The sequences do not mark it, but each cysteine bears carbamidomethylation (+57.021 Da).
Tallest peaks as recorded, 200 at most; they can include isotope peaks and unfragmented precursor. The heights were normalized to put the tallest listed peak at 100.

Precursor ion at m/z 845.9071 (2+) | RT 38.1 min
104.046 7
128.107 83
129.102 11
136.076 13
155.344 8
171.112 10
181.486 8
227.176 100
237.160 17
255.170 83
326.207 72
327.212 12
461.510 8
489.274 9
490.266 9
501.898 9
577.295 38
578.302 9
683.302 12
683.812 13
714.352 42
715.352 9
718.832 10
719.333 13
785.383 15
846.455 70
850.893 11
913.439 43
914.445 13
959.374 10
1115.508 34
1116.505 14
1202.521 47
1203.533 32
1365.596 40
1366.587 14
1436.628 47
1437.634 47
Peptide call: (ac)-LVAYSSDQAHSSVER
Reliability: strong
PTMs: acetylation on the N-terminus
Explained intensity: 84%
Cleavages seen: 9 of 14
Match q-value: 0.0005
From protein: Aromatic-L-amino-acid decarboxylase (DDC, P20711)
Position in protein: 183-197
Organism: Homo sapiens
Neutral mass: 1689.800 Da
Order taken from the database: L1-V2, S6-D7, S12-R15
Labelled peaks: 490.27 is y_4 | 577.30 is y_5 | 714.35 is y_6 | 785.38 is y_7 | 913.44 is y_8 | 1115.51 is y_10 | 1202.52 is y_11 | 1365.60 is y_12 | 683.30 is y_12^2 | 1436.63 is y_13 | 718.83 is y_13^2 | 255.17 is b_2 | 326.21 is b_3 | 489.27 is b_4 | 237.16 is b_2-H2O | 128.11 is a_1 | 227.18 is a_2 | 171.11 is VA internal | 136.08 is immonium Y | 327.21 is b_3 M+1 | 578.30 is y_5 M+1 | 715.35 is y_6 M+1 | 719.33 is y_13^2 M+1 | 914.45 is y_8 M+1 | 1116.51 is y_10 M+1 | 1203.53 is y_11 M+1 | 1437.63 is y_13 M+1

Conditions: The sample originates from Homo sapiens. Experimental condition: run type: fraction series; material: kidney cortex biopsy, pooled; fraction: gel slice 13. The sample was digested using trypsin. Measurements were performed with Q Exactive HF as the instrument.